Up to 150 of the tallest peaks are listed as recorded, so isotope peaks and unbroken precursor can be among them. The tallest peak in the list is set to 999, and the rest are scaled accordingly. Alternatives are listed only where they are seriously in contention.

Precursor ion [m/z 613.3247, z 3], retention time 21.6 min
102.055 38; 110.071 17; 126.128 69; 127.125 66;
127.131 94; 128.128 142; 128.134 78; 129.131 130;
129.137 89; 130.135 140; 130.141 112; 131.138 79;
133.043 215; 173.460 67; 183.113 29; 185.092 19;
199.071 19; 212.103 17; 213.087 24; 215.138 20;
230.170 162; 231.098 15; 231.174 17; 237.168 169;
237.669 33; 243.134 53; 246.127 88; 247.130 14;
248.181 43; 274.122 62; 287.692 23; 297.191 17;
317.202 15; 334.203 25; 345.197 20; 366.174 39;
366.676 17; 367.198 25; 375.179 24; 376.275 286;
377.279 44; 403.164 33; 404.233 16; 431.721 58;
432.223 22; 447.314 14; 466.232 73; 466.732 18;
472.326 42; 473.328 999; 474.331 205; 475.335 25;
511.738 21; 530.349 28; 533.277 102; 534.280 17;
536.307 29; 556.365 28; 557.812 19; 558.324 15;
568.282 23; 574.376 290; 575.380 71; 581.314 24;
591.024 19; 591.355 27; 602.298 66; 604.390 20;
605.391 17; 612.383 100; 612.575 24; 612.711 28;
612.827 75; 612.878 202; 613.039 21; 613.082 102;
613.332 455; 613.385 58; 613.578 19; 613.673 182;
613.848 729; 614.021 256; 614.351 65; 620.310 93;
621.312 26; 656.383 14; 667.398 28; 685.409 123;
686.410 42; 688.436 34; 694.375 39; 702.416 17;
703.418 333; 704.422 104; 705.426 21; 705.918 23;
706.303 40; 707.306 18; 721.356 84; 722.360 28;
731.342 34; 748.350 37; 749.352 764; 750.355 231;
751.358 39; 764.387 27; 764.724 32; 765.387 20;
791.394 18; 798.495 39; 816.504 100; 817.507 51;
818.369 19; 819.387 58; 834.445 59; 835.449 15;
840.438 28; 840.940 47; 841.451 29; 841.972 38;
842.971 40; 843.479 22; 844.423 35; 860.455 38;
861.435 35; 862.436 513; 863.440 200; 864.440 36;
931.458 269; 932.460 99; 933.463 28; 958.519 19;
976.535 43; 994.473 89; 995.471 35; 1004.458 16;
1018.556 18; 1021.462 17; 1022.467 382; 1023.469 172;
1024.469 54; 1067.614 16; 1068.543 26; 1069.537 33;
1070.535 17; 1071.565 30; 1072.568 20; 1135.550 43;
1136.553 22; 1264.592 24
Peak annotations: y1 +K(tmt) (376.275); y2 +P (473.328); y2++ (237.168); y3 +T (574.376); y3++ (287.692); y4 +E (703.418); y5 +I (816.504); y6 +C(cam) (976.535); b1 +(tmt)-S (317.202); b2 +S (404.233); b3 +E (533.277); b4 +S (620.310); b5 +E (749.352); b6 +L (862.436); b7 +C(cam) (1022.467); b8 +I (1135.550); b9 +E (1264.592); y3-H2O (556.365); y4-H2O (685.409); y5-H2O (798.495); y6-H2O (958.519); y7-H2O++ (536.307); b4-H2O (602.298); b5-H2O (731.342); b6-H2O (844.423); b7-H2O (1004.458); a5 (721.356); a6 (834.445); a7 (994.473); internal ET-H2O (213.087); internal EL-CO (215.138); internal ET (231.098); internal EL (243.134); internal LC(cam)-CO (246.127); internal LC(cam) (274.122); internal ELC(cam) (403.164); immonium E (102.055); immonium C(cam) (133.043); intact tag (230.170); tag reporter (126.128); tag reporter (127.125); tag reporter (127.131); tag reporter (128.128); tag reporter (128.134); tag reporter (129.131); tag reporter (129.137); tag reporter (130.135); tag reporter (130.141); tag reporter (131.138); intact tag isotope (231.174); y2++ isotope (237.669); internal LC(cam)-CO isotope (247.130); y1 isotope (377.279); y2 isotope (474.331); y2 2nd isotope (475.335); b3 isotope (534.280); y3 isotope (575.380); b4 isotope (621.312); y4-H2O isotope (686.410); y4 isotope (704.422); y4 2nd isotope (705.426); a5 isotope (722.360); b5 isotope (750.355); b5 2nd isotope (751.358); y5 isotope (817.507); a6 isotope (835.449); b6 isotope (863.440); b6 2nd isotope (864.440); a7 isotope (995.471); b7 isotope (1023.469); b7 2nd isotope (1024.469); b8 isotope (1136.553)
Top hit: (tmt)-SSESELC(cam)IETPK(tmt) (0.99)
Mods: a TMT 6/10/11-plex tag on the N-terminus, carbamidomethylation on C7 and a TMT 6/10/11-plex tag on K12
Chemical formula: C72[13C]8H134N16[15N]2O28S
Matched intensity: 65%
Protein's organism: Homo sapiens
Order not shown by the fragments: none

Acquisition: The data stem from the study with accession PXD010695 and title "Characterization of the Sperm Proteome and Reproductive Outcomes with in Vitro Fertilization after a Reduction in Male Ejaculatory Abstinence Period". Sample organism: Homo sapiens. Sample conditions: material: sperm from semen; clinical group: normal. The enzyme used for digestion was trypsin. Data were collected with HCD fragmentation on Orbitrap Fusion.